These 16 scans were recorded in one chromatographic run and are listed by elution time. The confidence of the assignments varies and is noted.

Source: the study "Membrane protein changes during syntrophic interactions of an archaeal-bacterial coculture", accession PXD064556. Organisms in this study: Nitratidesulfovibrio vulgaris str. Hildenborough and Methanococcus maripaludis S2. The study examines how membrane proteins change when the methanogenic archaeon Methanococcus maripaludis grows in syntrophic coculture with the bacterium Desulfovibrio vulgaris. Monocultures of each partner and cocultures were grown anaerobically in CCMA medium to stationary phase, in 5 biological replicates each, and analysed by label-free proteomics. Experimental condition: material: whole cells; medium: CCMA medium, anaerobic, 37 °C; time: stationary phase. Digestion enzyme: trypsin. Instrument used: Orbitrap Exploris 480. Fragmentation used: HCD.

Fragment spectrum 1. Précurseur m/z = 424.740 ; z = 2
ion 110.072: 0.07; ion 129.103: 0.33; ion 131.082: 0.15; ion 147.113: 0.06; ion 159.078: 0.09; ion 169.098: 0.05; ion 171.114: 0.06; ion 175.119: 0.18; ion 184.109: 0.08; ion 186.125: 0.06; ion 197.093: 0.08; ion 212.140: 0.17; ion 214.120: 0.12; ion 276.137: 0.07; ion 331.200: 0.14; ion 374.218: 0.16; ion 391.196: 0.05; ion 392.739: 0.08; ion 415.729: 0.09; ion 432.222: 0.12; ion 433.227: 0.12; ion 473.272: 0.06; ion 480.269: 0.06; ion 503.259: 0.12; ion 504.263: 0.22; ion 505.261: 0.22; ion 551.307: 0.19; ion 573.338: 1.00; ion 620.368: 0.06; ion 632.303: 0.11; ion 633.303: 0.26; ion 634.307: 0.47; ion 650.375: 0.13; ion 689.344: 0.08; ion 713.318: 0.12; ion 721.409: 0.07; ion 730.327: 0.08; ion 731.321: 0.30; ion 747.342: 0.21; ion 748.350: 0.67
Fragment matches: 175.119 (y(1)+) | 480.269 (y(4)+) | 551.307 (y(5)+) | 650.375 (y(6)+) | 374.218 (y(7)++) | 171.114 (a(2)+) | 110.072 (imm. H)
Match: TPVAHPAR, 90%
Bond coverage: 5 of 7
Observed mass: 847.465 Da

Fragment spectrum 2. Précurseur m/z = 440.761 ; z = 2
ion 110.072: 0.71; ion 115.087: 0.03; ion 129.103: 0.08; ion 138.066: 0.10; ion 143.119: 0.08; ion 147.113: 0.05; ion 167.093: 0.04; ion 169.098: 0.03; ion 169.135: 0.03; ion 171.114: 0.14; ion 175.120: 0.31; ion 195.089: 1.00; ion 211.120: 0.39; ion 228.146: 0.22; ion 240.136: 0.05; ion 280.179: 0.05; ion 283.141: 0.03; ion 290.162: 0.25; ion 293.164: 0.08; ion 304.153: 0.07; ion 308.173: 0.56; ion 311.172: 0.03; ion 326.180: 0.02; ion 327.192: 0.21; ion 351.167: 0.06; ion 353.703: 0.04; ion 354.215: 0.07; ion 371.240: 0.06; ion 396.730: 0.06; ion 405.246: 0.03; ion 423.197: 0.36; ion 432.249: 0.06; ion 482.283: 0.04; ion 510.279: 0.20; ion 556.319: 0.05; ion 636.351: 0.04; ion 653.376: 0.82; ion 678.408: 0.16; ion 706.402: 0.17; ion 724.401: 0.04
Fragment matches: 175.120 (y(1)+) | 371.240 (y(3)+) | 556.319 (y(5)+) | 653.376 (y(6)+) | 327.192 (y(6)++) | 405.246 (y(7)++) | 228.146 (b(2)+) | 510.279 (b(5)+) | 706.402 (b(7)+) | 353.703 (b(7)++) | 354.215 (y(3)-NH3+) | 636.351 (y(6)-NH3+) | 396.730 (y(7)-NH3++) | 211.120 (b(2)-NH3+) | 308.173 (b(3)-NH3+) | 482.283 (a(5)+) | 678.408 (a(7)+) | 432.249 (p-NH3++) | 283.141 (PGQ internal)
Match: ARPGQPVR, 80%
Observed mass: 879.507 Da

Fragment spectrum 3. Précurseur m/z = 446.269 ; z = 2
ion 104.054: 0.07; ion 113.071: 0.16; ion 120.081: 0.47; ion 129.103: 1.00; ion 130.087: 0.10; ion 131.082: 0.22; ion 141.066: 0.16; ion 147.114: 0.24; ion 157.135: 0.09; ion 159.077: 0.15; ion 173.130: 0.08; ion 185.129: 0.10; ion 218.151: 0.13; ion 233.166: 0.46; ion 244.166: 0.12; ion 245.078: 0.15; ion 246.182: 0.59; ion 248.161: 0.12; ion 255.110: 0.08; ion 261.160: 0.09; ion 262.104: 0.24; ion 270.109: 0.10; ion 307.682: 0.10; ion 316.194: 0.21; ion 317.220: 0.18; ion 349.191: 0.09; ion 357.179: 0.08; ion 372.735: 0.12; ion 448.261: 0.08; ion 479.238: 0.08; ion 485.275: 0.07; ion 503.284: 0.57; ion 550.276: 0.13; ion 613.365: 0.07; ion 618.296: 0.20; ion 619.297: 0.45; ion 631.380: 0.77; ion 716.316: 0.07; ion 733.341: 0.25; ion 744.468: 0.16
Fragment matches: 147.114 (y(1)+) | 317.220 (y(2)+) | 503.284 (y(4)+) | 631.380 (y(5)+) | 316.194 (y(5)++) | 744.468 (y(6)+) | 372.735 (y(6)++) | 261.160 (b(2)+) | 129.103 (y(1)-H2O+) | 130.087 (y(1)-NH3+) | 485.275 (y(4)-H2O+) | 613.365 (y(5)-H2O+) | 307.682 (y(5)-NH3++) | 233.166 (a(2)+) | 357.179 (GEK[+42.0106] internal) | 120.081 (imm. F)
Match: FLKGEK[+42.0106]K, 85%
Bond coverage: 5 of 6
Observed mass: 890.523 Da

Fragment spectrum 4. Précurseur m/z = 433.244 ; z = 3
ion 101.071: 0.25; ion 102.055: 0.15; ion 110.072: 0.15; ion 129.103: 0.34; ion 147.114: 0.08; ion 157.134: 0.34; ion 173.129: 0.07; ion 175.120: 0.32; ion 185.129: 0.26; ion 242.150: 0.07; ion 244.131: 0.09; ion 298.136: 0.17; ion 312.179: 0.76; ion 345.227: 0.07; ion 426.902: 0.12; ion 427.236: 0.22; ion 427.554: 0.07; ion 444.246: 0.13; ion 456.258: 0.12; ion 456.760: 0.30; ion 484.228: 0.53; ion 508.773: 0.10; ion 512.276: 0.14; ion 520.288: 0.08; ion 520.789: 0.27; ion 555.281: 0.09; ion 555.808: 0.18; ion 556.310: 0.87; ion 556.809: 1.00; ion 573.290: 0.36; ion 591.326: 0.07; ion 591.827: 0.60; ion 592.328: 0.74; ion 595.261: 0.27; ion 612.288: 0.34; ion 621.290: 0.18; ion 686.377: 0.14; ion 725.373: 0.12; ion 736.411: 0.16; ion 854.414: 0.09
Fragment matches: no ion series assigned
Match: no confident match
Observed mass: 1296.710 Da
Part of the spectrum fits: KDSIELQGDHR [z=3] - 175.120 (y(1)+) | 244.131 (b(2)+) | 312.179 (y(2)+) | 444.246 (b(4)+) | 484.228 (y(4)+) | 573.290 (b(5)+) | 612.288 (y(5)+) | 686.377 (b(6)+) | 725.373 (y(6)+) | 854.414 (y(7)+)

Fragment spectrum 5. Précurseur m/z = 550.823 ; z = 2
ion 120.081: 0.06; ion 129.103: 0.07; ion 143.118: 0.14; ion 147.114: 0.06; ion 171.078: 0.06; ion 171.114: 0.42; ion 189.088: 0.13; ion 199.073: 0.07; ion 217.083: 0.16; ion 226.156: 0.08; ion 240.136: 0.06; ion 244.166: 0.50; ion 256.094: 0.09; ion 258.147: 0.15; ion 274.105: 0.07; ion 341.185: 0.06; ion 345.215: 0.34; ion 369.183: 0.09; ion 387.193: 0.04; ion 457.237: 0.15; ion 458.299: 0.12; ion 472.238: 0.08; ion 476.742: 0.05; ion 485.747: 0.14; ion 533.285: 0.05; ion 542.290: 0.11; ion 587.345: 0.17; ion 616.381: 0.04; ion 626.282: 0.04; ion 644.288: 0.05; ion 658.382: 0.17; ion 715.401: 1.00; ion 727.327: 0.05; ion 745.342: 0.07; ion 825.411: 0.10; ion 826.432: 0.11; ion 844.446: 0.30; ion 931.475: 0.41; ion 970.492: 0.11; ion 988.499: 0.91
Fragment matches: 147.114 (y(1)+) | 244.166 (y(2)+) | 345.215 (y(3)+) | 458.299 (y(4)+) | 258.147 (b(2)+) | 129.103 (y(1)-H2O+) | 226.156 (y(2)-H2O+) | 240.136 (b(2)-H2O+) | 143.118 (imm. K(ac))
Match: KENK[+42.0106]TITPK, 95%
Bond coverage: 5 of 8
Observed mass: 1099.631 Da

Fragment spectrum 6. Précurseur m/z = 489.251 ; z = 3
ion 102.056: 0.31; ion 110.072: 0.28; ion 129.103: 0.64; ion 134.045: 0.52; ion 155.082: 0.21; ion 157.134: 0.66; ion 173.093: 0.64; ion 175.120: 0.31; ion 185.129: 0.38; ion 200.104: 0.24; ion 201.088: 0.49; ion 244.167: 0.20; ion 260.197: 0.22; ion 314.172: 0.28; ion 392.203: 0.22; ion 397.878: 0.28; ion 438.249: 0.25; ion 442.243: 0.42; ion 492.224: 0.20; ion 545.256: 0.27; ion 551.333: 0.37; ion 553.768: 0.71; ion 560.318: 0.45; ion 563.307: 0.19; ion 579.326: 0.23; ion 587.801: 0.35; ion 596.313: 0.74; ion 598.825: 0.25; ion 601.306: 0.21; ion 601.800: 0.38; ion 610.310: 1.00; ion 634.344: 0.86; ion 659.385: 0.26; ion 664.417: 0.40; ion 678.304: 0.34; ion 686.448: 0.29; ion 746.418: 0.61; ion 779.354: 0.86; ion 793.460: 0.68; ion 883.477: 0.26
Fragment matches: no ion series assigned
Match: unassigned
Observed mass: 1464.731 Da
Part of the spectrum fits: ALELLGHPK [z=2] - 185.129 (b(2)+) | 244.167 (y(2)+) | 314.172 (b(3)+) | 438.249 (y(4)+) | 551.333 (y(5)+) | 664.417 (y(6)+) | 793.460 (y(7)+)

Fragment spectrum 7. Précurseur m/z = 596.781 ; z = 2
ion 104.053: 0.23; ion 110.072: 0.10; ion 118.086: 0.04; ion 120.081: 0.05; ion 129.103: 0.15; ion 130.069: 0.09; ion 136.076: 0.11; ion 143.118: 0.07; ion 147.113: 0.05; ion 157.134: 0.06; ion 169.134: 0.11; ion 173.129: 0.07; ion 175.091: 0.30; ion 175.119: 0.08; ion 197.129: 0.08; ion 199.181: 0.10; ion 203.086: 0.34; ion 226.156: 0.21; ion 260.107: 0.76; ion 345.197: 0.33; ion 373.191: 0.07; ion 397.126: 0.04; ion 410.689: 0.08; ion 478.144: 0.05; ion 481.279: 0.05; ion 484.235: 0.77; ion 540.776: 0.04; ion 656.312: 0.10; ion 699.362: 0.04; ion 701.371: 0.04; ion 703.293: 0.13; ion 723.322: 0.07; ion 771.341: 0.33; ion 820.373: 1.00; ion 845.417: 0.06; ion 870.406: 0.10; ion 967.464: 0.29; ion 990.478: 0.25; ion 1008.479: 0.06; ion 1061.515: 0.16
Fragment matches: no ion series assigned
Match: unassigned
Observed mass: 1191.547 Da

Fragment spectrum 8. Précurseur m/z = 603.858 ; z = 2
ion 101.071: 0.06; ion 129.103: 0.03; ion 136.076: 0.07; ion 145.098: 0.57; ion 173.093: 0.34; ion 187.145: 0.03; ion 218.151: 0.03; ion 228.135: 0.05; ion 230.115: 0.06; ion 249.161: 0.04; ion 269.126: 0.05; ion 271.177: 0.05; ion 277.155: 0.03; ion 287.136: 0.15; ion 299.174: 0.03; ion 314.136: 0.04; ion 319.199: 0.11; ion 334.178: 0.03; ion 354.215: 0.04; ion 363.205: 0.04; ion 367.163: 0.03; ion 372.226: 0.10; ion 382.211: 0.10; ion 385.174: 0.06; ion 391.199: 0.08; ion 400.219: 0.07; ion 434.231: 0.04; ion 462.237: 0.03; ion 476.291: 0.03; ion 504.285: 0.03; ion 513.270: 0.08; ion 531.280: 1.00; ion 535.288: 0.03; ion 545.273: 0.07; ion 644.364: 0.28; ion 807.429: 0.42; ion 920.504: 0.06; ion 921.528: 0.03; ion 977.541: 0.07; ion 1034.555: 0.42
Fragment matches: no ion series assigned
Match: no peptide assigned
Observed mass: 1205.701 Da
Part of the spectrum fits: TAGGLYIPDTAK [z=2] - 173.093 (b(2)+) | 218.151 (y(2)+) | 230.115 (b(3)+) | 287.136 (b(4)+) | 319.199 (y(3)+) | 400.219 (b(5)+) | 531.280 (y(5)+) | 644.364 (y(6)+) | 807.429 (y(7)+) | 920.504 (y(8)+) | 1034.555 (y(10)+)

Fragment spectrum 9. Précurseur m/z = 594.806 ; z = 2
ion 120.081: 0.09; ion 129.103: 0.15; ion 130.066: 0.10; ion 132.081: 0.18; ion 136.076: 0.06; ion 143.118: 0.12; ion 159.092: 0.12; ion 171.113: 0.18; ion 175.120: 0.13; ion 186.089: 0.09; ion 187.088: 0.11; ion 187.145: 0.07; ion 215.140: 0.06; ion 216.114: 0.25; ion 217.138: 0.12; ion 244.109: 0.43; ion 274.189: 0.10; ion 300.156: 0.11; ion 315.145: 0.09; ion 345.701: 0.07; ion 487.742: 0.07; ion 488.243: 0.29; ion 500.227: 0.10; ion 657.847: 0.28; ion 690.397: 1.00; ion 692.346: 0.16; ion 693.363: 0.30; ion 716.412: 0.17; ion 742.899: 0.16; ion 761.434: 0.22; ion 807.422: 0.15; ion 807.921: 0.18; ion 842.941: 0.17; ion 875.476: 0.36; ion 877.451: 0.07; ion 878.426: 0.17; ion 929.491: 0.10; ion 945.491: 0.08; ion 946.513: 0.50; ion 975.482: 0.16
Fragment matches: 175.120 (y(1)+) | 945.491 (y(9)+) | 244.109 (b(2)+) | 315.145 (b(3)+) | 216.114 (a(2)+) | 159.092 (imm. W)
Match: WGAMLNRAGGR, 25%
Observed mass: 1187.597 Da

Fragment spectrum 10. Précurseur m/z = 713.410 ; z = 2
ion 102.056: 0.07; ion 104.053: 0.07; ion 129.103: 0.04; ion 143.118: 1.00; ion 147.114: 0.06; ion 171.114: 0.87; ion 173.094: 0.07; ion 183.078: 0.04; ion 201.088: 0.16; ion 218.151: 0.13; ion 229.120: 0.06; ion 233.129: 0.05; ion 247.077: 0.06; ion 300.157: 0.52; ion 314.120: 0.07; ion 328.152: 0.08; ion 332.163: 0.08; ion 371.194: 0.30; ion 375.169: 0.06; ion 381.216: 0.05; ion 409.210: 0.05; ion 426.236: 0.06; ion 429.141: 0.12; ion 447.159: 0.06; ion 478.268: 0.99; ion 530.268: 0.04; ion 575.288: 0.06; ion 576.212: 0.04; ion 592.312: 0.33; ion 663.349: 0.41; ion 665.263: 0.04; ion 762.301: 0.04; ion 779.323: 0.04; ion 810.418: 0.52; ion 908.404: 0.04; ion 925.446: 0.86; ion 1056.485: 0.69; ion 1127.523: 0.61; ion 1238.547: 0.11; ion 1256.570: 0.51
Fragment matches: 147.114 (y(1)+) | 478.268 (y(4)+) | 592.312 (y(6)+) | 171.114 (b(2)+) | 129.103 (y(1)-H2O+) | 575.288 (y(6)-NH3+) | 143.118 (a(2)+) | 332.163 (LMS internal) | 104.053 (imm. M)
Match: AVTRLRHGGLMSK, 35%
Observed mass: 1424.805 Da
Likely interfering peptide: AVEAMDFANPYAK [z=2] - 218.151 (y(2)+) | 300.157 (b(3)+) | 371.194 (b(4)+) | 381.216 (y(3)+) | 663.349 (y(6)+) | 810.418 (y(7)+) | 925.446 (y(8)+) | 1056.485 (y(9)+) | 1127.523 (y(10)+) | 1256.570 (y(11)+)

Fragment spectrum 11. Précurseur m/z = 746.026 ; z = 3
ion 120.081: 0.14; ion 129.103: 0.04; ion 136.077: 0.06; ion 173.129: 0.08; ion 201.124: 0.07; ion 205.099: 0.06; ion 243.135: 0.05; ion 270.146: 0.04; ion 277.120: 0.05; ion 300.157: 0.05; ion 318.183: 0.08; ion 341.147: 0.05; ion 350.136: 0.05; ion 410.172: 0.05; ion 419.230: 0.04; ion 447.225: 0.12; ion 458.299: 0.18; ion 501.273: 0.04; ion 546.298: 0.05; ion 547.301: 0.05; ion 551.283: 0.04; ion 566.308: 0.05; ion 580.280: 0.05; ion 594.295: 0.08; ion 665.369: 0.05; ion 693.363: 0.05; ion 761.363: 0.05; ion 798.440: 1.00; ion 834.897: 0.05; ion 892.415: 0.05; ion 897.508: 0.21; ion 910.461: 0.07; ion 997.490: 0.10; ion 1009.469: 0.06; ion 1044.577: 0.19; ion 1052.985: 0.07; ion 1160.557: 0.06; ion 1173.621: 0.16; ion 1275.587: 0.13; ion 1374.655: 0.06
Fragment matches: no ion series assigned
Match: no peptide assigned
Observed mass: 2235.056 Da
Part of the spectrum fits: FGIEFVPNEPITK [z=2] - 205.099 (b(2)+) | 318.183 (b(3)+) | 447.225 (b(4)+) | 458.299 (y(4)+) | 594.295 (b(5)+) | 693.363 (b(6)+) | 798.440 (y(7)+) | 897.508 (y(8)+) | 1044.577 (y(9)+) | 1173.621 (y(10)+)

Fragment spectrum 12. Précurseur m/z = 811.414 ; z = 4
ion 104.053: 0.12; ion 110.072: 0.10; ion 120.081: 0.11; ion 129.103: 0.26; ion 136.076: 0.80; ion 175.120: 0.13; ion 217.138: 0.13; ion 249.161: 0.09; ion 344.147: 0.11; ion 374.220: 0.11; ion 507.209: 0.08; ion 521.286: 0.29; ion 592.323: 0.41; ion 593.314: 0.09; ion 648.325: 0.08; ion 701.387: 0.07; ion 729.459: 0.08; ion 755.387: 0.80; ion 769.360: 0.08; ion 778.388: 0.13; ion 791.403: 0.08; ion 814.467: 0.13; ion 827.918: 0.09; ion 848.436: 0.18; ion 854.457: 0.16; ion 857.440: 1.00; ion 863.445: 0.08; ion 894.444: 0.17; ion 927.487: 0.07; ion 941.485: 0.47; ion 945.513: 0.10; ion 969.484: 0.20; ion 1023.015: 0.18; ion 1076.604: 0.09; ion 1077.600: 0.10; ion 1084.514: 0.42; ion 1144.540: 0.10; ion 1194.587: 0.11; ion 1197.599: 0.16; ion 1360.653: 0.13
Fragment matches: 175.120 (y(1)+) | 374.220 (y(3)+) | 521.286 (y(4)+) | 592.323 (y(5)+) | 755.387 (y(6)+) | 854.457 (y(7)+) | 969.484 (y(8)+) | 1084.514 (y(9)+) | 1197.599 (y(10)+) | 1360.653 (y(11)+) | 701.387 (b(7)+) | 814.467 (b(8)+) | 945.513 (b(9)+) | 857.440 (b(16)++) | 941.485 (b(18)++) | 1023.015 (b(19)++) | 1194.587 (b(22)++) | 848.436 (b(16)-H2O++) | 344.147 (LDD internal) | 507.209 (YLDD internal) | 104.053 (imm. M) | 110.072 (imm. H) | 120.081 (imm. F) | 136.076 (imm. Y)
Match: LTDKTAAIMPVHYASNPAYLDDVYAFAQR selected as M+1, 90%
Bond coverage: 14 of 28
Observed mass: 3241.627 Da (M+1 peak)

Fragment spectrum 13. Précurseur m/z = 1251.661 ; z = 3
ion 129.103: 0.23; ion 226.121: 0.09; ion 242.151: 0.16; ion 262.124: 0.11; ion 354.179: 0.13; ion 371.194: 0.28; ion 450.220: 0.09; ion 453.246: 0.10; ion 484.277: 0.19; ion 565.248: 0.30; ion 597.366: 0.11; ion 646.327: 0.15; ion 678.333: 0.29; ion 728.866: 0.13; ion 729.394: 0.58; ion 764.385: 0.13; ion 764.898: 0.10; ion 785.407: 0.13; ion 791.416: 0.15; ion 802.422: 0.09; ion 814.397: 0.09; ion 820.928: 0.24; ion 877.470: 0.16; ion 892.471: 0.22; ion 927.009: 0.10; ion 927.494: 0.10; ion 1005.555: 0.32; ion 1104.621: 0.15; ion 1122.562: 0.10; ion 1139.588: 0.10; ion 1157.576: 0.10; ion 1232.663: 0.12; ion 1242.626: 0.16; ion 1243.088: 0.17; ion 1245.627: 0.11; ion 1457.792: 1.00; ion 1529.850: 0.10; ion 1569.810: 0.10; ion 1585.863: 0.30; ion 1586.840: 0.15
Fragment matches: no ion series assigned
Match: unassigned
Observed mass: 3751.961 Da

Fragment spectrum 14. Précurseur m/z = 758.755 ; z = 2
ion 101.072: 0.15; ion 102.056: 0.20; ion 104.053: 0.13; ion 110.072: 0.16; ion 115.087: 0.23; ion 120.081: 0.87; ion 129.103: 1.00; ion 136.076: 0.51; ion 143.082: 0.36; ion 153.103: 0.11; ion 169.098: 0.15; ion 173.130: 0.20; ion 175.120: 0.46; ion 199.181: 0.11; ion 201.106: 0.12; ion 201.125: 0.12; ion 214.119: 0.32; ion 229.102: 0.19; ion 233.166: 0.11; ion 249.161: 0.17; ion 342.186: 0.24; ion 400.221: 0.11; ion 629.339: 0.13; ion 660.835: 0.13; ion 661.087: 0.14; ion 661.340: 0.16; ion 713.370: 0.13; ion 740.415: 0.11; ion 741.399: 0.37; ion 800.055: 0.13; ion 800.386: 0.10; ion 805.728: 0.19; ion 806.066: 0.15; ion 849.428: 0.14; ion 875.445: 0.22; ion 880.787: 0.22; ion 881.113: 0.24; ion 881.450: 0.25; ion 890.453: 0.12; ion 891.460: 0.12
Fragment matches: no ion series assigned
Match: unassigned
Observed mass: 1515.495 Da

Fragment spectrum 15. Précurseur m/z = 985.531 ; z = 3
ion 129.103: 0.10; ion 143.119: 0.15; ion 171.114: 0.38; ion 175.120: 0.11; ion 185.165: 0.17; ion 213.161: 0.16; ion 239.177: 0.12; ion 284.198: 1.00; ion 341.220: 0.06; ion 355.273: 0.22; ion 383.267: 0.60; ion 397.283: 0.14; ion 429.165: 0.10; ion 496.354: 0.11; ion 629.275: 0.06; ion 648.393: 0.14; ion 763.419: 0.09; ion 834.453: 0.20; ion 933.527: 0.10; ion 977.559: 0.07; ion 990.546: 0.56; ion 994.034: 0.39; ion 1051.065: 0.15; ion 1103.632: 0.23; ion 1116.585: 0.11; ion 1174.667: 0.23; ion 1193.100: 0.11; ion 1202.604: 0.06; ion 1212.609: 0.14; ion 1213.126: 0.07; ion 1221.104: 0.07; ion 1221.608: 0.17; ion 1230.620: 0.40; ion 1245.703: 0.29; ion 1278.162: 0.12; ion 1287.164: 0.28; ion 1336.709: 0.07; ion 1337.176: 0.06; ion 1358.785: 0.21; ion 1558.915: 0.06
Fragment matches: no ion series assigned
Match: none found
Observed mass: 2953.571 Da

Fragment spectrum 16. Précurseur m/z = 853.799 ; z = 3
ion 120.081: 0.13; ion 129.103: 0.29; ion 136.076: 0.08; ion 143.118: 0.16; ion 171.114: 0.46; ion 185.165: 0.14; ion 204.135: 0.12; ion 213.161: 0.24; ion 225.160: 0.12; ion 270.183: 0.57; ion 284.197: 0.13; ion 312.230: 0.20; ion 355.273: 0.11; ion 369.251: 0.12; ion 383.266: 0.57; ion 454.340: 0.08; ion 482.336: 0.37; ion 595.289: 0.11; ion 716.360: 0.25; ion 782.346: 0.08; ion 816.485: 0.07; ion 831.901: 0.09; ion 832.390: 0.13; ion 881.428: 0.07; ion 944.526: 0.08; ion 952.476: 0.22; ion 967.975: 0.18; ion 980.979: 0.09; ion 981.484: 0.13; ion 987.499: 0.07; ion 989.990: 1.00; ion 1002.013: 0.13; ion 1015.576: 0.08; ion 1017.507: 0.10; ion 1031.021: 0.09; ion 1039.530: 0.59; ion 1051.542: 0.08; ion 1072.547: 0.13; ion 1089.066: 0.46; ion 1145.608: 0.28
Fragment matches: no ion series assigned
Match: unassigned
Observed mass: 2558.375 Da